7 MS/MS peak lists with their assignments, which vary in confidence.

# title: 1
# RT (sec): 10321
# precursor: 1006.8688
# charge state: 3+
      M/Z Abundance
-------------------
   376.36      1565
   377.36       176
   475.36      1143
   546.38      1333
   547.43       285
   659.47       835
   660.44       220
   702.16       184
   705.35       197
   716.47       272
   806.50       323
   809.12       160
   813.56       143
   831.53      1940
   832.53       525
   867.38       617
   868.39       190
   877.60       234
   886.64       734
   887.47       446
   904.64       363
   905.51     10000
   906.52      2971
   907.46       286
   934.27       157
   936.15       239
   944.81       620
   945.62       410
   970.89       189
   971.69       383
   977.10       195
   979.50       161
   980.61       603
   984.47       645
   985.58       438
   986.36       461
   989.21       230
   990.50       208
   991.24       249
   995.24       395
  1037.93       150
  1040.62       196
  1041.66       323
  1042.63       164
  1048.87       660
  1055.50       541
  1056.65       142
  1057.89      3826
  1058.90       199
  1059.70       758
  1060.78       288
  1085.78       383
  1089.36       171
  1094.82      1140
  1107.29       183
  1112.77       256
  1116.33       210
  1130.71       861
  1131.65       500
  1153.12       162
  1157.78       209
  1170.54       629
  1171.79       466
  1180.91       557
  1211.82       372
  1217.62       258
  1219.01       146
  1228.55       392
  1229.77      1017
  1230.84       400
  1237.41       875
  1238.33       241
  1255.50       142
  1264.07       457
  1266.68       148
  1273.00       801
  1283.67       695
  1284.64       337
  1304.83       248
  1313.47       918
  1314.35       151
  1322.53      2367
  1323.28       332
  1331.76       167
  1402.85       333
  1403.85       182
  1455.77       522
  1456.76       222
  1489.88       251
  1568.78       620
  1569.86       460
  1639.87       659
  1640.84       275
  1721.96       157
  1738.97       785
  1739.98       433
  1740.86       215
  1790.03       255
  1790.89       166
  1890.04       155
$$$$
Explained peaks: {"905.51": "b7", "1057.89": "y20++", "906.52": "b7 iso1", "1322.53": "b26++", "831.53": "y6", "376.36": "y1", "546.38": "y3", "475.36": "y2", "1094.82": "b21++", "1229.77": "y10", "1313.47": "b26-H2O++", "1237.41": "b24++", "1130.71": "y9", "659.47": "y4", "1273.00": "y24++ or b25++", "1059.70": "y8", "984.47": "b8-H2O", "980.61": "b19++", "832.53": "y6 iso1", "1131.65": "y9 iso1", "985.58": "b8-H2O iso1", "1230.84": "y10 iso1", "1211.82": "y10-H2O", "1402.85": "b12", "806.50": "b6", "1041.66": "y8-H2O", "1060.78": "y8 iso1", "547.43": "y3 iso1", "716.47": "y5", "1217.62": "b10", "1112.77": "y9-H2O", "1790.03": "b17", "1489.88": "b13", "936.15": "b18-H2O++", "660.44": "y4 iso1", "1157.78": "y22++", "705.35": "b5", "1403.85": "b12 iso1", "377.36": "y1 iso1", "1790.89": "b17 iso1", "1042.63": "y8-H2O iso1"}
Match: [+229.1629]-GTSTETVPNTNASGGSVVADLN[+0.9840]GLAVK[+229.1629]
Est. probability: 0.98
Next best: none in contention

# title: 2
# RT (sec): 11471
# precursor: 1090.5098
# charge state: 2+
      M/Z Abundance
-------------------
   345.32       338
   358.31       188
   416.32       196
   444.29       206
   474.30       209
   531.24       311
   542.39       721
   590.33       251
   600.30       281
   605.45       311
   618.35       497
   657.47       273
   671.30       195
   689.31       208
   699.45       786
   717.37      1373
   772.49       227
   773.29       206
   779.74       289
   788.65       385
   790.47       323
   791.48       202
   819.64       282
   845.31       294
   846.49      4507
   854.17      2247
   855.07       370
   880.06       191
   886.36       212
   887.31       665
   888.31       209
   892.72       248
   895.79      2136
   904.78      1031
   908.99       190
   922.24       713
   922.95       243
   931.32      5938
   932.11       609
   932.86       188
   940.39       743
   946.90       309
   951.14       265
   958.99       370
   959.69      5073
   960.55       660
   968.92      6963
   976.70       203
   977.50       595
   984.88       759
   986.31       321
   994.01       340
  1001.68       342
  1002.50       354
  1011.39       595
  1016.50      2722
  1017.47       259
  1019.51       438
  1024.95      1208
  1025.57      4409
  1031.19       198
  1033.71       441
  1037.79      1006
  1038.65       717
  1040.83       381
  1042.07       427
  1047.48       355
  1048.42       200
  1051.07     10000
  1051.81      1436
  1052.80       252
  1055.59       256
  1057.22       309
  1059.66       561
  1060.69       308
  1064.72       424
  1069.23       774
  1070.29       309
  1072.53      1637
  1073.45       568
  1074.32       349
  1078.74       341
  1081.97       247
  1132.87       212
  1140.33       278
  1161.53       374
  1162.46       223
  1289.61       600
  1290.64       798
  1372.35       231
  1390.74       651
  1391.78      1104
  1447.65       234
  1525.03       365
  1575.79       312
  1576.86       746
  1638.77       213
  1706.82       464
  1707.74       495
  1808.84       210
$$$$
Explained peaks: {"1391.78": "y13-NH3", "542.39": "b3", "887.31": "b6", "1289.61": "b9", "1707.74": "b13 iso1", "1706.82": "b13", "1161.53": "b8", "1047.48": "b7", "1002.50": "y10-NH3", "790.47": "y8", "1575.79": "b12", "605.45": "y6", "657.47": "b4", "1447.65": "b11", "1162.46": "b8 iso1", "1638.77": "y15", "474.30": "y5", "888.31": "b6 iso1", "791.48": "y8 iso1", "1048.42": "b7 iso1", "358.31": "b1"}
Match: [+229.1629]-QAIDDDC[+57.0215]NQTGQMTAGLL
Est. probability: 0.90
Next best: none in contention

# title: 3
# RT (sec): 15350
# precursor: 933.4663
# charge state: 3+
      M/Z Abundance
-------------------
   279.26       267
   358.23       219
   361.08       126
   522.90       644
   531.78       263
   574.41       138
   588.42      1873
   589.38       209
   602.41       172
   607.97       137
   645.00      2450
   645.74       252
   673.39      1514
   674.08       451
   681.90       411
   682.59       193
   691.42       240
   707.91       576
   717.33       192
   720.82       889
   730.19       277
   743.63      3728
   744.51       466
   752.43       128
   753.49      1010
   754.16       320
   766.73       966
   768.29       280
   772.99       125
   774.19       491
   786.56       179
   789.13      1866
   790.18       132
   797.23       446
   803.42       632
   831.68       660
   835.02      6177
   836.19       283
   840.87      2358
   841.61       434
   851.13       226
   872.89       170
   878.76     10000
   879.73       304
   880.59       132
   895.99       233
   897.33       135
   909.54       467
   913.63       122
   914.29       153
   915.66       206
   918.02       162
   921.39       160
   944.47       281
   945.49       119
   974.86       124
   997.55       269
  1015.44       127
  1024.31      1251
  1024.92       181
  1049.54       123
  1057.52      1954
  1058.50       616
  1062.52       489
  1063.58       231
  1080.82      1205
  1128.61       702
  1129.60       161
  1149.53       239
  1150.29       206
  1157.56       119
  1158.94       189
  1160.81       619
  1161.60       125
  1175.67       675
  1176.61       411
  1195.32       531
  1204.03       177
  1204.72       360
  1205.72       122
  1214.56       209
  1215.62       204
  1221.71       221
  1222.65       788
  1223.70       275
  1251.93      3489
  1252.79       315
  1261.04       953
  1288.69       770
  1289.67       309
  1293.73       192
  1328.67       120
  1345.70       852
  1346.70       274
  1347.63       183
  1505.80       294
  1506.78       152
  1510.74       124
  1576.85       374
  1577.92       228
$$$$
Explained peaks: {"1251.93": "b21-H2O++", "645.00": "b10++", "588.42": "b9++", "789.13": "b13++", "673.39": "b11++", "1024.31": "b17++", "1080.82": "b18++", "753.49": "b12++", "1261.04": "b21++", "1345.70": "b11", "1222.65": "y10", "1288.69": "b10", "1175.67": "b9", "1160.81": "b19++", "1062.52": "b8", "1176.61": "b9 iso1", "1576.85": "b13", "1289.67": "b10 iso1", "1505.80": "b12", "1223.70": "y10 iso1", "1346.70": "b11 iso1", "279.26": "y2", "1063.58": "b8 iso1", "1577.92": "b13 iso1", "358.23": "b2", "915.66": "b7", "1506.78": "b12 iso1"}
Match: [+229.1629]-GAPFDPTFILGC[+57.0215]APC[+57.0215]NVIC[+57.0215]SIIF
Est. probability: 0.90
Next best: none in contention

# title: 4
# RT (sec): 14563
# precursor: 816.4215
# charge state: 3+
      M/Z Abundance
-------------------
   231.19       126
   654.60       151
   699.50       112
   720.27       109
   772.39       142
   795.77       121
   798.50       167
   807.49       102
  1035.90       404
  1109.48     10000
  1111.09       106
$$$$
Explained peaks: {"1109.48": "b18++", "1035.90": "b17++", "231.19": "y2", "699.50": "b5"}
Match: [+229.1629]-GTVVIPTLDSLLYDSHEFPD
Est. probability: 0.60
Next best: none in contention

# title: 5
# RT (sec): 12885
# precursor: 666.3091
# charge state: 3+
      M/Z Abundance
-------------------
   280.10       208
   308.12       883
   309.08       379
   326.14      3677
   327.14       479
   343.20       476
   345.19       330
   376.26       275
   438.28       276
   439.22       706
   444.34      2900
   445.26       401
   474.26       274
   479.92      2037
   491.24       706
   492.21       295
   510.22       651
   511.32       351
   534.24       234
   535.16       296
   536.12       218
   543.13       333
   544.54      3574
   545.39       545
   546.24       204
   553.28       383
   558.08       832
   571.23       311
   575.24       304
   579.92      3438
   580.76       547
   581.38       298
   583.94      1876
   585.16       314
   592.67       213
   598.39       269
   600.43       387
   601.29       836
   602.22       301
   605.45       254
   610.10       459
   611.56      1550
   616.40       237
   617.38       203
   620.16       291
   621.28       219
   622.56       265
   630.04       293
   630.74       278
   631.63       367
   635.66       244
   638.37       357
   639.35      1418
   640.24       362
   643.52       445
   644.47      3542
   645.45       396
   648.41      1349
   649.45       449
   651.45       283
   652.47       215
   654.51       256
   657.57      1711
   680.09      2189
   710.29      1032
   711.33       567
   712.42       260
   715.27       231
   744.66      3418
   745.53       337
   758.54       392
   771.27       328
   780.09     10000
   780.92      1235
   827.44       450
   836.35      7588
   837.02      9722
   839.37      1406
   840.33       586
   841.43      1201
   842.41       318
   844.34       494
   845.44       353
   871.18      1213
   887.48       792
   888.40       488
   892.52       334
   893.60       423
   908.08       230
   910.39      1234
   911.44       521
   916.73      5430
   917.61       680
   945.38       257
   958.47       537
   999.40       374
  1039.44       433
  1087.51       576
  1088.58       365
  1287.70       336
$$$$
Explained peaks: {"780.09": "b13++", "836.35": "b14++", "916.73": "b15++", "326.14": "y2", "544.54": "b8++", "644.47": "b10++", "579.92": "b9++", "744.66": "b12++", "444.34": "b2", "680.09": "b11++", "479.92": "b7++", "639.35": "y5", "839.37": "y7", "910.39": "y8", "710.29": "y6", "308.12": "y2-H2O", "887.48": "b6", "439.22": "y3", "510.22": "y4", "840.33": "y7 iso1", "1087.51": "b8", "711.33": "y6 iso1", "958.47": "b7", "911.44": "y8 iso1", "888.40": "b6 iso1", "343.20": "b1", "1039.44": "y9", "445.26": "b2 iso1", "1088.58": "b8 iso1", "640.24": "y5 iso1", "1287.70": "b10", "598.39": "b4"}
Match: [+229.1629]-LTPGC[+57.0215]EAEAEAEAIC[+57.0215]F
Est. probability: 0.90
Next best: none in contention

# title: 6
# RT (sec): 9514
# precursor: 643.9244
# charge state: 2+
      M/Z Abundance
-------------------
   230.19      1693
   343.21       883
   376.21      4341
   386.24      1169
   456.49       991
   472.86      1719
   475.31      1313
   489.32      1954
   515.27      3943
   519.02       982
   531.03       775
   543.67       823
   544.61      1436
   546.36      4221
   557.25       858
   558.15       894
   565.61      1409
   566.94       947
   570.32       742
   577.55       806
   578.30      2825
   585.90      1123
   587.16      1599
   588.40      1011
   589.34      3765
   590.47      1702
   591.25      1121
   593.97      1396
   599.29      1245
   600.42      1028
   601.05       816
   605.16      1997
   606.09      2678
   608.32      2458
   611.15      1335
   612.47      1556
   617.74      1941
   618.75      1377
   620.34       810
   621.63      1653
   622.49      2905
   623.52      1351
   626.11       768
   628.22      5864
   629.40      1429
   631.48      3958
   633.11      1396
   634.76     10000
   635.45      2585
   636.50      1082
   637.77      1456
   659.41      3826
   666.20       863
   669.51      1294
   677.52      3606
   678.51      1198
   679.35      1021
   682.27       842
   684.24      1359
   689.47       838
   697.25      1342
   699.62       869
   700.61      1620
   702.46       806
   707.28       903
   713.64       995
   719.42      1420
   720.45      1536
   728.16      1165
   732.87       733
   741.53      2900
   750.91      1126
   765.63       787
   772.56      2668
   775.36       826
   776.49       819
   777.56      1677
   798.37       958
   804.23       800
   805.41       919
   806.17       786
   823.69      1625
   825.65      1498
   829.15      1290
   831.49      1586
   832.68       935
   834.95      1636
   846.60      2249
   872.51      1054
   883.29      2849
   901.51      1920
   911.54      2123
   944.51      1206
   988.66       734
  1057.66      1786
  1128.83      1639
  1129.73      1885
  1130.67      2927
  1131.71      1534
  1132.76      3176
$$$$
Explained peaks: {"634.76": "precursor-H2O++", "628.22": "b4", "376.21": "y1", "546.36": "y3", "515.27": "b3", "659.41": "y4", "741.53": "b5", "772.56": "y5", "911.54": "b7", "489.32": "y2", "901.51": "y6", "629.40": "b4 iso1", "386.24": "b2", "798.37": "b6"}
Match: [+229.1629]-GVEIIGLK[+229.1629]
Est. probability: 0.99
Next best: none in contention

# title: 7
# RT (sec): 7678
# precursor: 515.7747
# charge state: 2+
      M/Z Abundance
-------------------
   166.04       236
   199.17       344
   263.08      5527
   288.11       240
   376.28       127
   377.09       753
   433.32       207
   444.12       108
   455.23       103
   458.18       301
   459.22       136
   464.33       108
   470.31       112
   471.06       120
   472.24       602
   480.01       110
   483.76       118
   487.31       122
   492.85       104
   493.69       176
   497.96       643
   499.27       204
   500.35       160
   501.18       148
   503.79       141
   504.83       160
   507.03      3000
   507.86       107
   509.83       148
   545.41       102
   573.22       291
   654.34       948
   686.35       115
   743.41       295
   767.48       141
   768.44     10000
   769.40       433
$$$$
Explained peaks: {"768.44": "b5", "263.08": "y2", "507.03": "precursor-H2O++", "654.34": "b4", "377.09": "y3", "769.40": "b5 iso1", "573.22": "y5", "166.04": "y1"}
Match: [+229.1629]-DIPVNPM[+15.9949]
Est. probability: 0.98
Next best: none in contention

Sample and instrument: The sample comes from Rattus norvegicus. Enzymatic digestion was performed using trypsin. Mass spectrometer: Orbitrap Fusion Lumos. Fragmentation method: CID. MS2 resolution: low (0.5 m/z tolerance).